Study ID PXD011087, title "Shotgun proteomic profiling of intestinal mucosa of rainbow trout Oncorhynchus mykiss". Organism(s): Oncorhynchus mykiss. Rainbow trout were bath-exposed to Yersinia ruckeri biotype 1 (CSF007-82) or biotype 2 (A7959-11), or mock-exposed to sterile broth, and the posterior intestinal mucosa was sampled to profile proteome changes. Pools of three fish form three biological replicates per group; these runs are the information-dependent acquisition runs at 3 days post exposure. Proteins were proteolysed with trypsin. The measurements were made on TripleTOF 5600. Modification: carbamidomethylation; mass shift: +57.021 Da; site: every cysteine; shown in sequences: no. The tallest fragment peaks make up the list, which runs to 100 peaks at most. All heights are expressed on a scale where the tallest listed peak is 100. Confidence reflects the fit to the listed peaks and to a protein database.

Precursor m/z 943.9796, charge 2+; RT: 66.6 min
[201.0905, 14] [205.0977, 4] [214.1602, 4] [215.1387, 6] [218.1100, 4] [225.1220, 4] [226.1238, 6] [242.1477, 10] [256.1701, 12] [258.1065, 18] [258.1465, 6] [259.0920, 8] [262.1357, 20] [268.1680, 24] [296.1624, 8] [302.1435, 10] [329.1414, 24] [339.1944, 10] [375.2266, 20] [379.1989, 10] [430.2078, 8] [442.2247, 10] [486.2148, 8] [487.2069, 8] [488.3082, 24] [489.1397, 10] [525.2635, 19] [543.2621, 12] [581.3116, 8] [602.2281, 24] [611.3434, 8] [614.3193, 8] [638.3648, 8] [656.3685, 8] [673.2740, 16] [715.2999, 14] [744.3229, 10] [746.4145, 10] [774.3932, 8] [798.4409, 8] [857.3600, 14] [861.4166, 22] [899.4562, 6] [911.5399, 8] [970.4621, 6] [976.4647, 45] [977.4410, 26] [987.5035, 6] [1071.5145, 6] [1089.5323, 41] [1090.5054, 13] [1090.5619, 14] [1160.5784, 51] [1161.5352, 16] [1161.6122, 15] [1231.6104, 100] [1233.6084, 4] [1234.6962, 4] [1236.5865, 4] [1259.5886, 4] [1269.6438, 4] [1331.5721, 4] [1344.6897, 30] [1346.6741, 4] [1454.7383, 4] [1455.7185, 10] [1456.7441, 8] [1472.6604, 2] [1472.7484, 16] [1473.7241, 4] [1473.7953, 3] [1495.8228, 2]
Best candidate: LTAEQLAAIDDEELLDK (99%)
Monoisotopic mass: 1885.9521 Da
Mass error: -3.9 ppm
Matched intensity: 51%
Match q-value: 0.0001
Observed mass: 1885.945 Da
Order not fixed by the main ion series: L1-T2, A3-E4, D11-E13, D16-K17
Matched peaks: 1231.61 (y11) | 1160.58 (y10) | 976.46 (y8) | 1089.53 (y9) | 1344.69 (y12) | 268.17 (b3-H2O) | 488.31 (y4) | 861.42 (y7) | 262.14 (y2) | 375.23 (y3) | 525.26 (b5-H2O) | 258.11 (EQ internal) | 1472.75 (y13) | 1455.72 (y13-NH3) | 259.09 (EE internal) | 487.21 (DEEL internal) | 656.37 (b6) | 798.44 (b8) | 215.14 (b2) | 1071.51 (y9-H2O) | 1454.74 (y13-H2O)